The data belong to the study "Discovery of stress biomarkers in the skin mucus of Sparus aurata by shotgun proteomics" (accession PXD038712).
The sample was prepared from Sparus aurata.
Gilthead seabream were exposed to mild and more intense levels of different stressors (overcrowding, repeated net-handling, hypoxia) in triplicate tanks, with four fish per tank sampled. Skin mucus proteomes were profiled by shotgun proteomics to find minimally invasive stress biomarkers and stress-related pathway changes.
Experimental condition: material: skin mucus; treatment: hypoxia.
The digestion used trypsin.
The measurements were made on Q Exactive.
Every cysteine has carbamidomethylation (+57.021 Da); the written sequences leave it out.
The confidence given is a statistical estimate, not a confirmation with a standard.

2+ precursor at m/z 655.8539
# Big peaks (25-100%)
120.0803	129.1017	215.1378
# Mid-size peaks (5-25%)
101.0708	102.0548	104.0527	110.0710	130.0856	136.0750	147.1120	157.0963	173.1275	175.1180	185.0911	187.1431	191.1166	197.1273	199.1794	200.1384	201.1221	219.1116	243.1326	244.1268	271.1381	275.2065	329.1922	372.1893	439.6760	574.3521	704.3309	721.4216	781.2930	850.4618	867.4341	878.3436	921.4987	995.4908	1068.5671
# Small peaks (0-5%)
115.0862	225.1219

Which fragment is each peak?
[(147.1120, "y(1) +K"), (275.2065, "y(2) +K"), (574.3521, "y(5) +GEL"), (721.4216, "y(6) +F"), (850.4618, "y(7) +E"), (921.4987, "y(8) +A"), (1068.5671, "y(9) +F"), (243.1326, "b(2) +EL"), (129.1017, "y(1)-H2O"), (130.0856, "y(1)-NH3"), (225.1219, "b(2)-H2O"), (372.1893, "b(3)-H2O"), (102.0548, "a(1)"), (215.1378, "a(2)"), (191.1166, "internal-FA-CO"), (219.1116, "internal-FA"), (120.0803, "imm(F)")]

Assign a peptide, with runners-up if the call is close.
ELFAEFGELKK (0.99)

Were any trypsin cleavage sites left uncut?
Cleavage did not occur after K10; the total is 1.